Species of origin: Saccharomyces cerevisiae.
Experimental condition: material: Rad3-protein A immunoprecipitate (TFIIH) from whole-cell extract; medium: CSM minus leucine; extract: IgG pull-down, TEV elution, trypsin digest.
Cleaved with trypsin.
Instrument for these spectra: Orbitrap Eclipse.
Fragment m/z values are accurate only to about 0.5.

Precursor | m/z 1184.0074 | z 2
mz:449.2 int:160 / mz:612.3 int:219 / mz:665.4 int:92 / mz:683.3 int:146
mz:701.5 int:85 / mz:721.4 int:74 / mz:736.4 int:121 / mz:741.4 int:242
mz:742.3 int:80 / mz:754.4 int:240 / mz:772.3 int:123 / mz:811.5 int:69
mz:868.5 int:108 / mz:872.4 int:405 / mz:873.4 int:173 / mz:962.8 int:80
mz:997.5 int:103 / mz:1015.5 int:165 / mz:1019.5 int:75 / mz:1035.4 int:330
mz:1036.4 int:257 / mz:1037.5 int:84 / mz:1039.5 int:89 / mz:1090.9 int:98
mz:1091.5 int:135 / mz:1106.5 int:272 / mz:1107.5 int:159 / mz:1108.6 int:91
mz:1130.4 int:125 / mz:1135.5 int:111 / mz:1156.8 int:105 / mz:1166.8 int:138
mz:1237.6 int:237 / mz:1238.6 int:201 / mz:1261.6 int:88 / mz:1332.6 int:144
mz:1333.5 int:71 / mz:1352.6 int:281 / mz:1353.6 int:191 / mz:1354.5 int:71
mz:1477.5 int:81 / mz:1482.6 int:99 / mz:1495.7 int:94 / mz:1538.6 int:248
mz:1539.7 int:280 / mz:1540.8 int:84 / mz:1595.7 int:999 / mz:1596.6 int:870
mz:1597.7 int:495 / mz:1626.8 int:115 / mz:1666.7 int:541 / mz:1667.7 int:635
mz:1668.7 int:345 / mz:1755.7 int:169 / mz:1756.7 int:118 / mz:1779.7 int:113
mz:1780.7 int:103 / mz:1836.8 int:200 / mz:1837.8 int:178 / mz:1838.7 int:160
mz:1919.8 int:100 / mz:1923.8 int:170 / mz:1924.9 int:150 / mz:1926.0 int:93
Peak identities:
449.2: y4
612.3: y5
741.4: y6
872.4: y7
1035.4: y8
1106.5: y9
1237.6: y10
1352.6: y11
1538.6: y13
1595.7: y14
1666.7: y15
1779.7: y16
1836.8: y17
1923.8: y18
962.8: y18++
701.5: b8
772.3: b9
1015.5: b12
1130.4: b13
1261.6: b14
1332.6: b15
1495.7: b16
1626.8: b17
1755.7: b18
683.3: b8-H2O
754.4: b9-H2O
811.5: b10-H2O
868.5: b11-H2O
997.5: b12-H2O
742.3: y6 isotope
873.4: y7 isotope
1036.4: y8 isotope
1107.5: y9 isotope
1238.6: y10 isotope
1333.5: b15 isotope
1353.6: y11 isotope
1539.7: y13 isotope
1596.6: y14 isotope
1667.7: y15 isotope
1756.7: b18 isotope
1780.7: y16 isotope
1837.8: y17 isotope
1924.9: y18 isotope
Peptide candidates:
1. GEGSLSGLAGGEDMAYMEYSTNK (confidence 0.99)
Theoretical neutral mass: 2366.0042 Da; Precursor mass error: -1.7 ppm; Intensity explained: 78%; Bond coverage: 14 of 22; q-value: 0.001; From protein: General transcription and DNA repair factor IIH helicase/translocase subunit XPB/SSL2 (SSL2, Q00578); Residues: 800-822; Taxon: Saccharomyces cerevisiae